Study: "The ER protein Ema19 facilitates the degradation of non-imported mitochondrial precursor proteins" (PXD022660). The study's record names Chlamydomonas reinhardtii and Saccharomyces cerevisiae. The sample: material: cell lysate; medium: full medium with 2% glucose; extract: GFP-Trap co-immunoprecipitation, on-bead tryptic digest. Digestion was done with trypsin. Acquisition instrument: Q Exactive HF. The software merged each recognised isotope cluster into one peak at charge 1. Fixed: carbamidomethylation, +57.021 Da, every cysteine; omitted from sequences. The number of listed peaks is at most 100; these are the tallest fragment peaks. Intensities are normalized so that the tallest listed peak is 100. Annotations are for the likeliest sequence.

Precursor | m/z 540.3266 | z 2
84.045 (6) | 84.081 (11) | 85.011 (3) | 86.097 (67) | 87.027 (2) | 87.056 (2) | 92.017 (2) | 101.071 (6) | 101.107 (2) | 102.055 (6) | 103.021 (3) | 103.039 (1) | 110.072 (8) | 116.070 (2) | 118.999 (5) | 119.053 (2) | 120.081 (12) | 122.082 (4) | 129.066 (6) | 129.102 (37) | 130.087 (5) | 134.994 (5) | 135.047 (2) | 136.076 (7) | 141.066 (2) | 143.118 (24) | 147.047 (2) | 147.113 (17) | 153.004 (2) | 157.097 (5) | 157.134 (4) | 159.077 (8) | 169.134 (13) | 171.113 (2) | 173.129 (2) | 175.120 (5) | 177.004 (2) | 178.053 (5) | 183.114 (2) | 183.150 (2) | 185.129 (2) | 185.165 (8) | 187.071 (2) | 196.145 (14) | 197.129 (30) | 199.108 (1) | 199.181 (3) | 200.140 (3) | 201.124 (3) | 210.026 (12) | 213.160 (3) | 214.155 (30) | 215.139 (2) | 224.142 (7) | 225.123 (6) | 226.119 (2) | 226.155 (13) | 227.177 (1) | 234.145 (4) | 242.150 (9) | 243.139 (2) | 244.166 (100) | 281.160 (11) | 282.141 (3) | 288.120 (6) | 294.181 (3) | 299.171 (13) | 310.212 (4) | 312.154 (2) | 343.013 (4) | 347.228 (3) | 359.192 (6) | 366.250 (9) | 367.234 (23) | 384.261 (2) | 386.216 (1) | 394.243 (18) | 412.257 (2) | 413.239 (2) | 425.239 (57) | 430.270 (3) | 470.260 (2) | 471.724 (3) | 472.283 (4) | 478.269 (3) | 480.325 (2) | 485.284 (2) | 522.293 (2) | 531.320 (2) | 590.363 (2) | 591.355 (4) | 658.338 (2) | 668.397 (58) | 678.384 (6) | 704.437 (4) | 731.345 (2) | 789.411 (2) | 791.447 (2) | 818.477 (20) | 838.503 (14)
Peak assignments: imm(Q-NH3) at 84.045; imm(K-NH3) at 84.081; imm(L/I) at 86.097; a1 at 101.071; imm(K) at 101.107; y1-H2O at 129.102; y1-NH3 at 130.087; IG-CO internal at 143.118; y1 at 147.113; PV-CO internal at 169.134; IG internal at 171.113; VI-CO internal at 185.165; PV internal at 197.129; VI internal at 213.160; a2 at 214.155; b2-H2O at 224.142; b2-NH3 at 225.123; y2-H2O at 226.155; b2 at 242.150; y2 at 244.166; b3-H2O at 281.160; b3 at 299.171; IPV internal at 310.212; y3 at 359.192; GIPV internal at 367.234; a4 at 384.261; b4-H2O at 394.243; b4 at 412.257; PVID internal at 425.239; PVIDP internal at 522.293; precursor-H2O 2+ at 531.320; b6-H2O at 590.363; b6-NH3 at 591.355; y6 at 668.397; b7-NH3 at 704.437; b8-H2O at 818.477; y8 at 838.503
Call: QIGIPVIDPK (99%)
PTMs: none | Calculated monoisotopic mass: 1078.6386 Da | Precursor error: +0.0 ppm | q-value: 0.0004 | Taxon: Saccharomyces cerevisiae | Observed mass: 1078.639 Da